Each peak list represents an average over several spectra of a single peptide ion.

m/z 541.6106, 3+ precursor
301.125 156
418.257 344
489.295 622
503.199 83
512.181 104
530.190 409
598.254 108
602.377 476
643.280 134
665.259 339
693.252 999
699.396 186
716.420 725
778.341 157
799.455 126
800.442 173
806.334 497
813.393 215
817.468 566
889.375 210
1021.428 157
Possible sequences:
1) YHNDYLTNLAASIK - 99%
Elemental formula: C73H111N19O23
Calculated monoisotopic mass: 1621.8100 Da
Explained intensity: 92%
Bond coverage: 8 of 13
Residues whose order the peaks leave open: Y1-H2, N3-D4, A11-K14
Fragment matches:
- 301.125: b2
- 418.257: y4
- 489.295: y5
- 512.181: b4-H2O
- 530.190: b4
- 602.377: y6
- 665.259: a5
- 693.252: b5
- 699.396: y7-NH3
- 716.420: y7
- 778.341: a6
- 799.455: y8-H2O
- 800.442: y8-NH3
- 806.334: b6
- 817.468: y8
- 889.375: b7-H2O
- 1021.428: b8

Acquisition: Organism(s): Zea mays. Which fragmentation method? CID.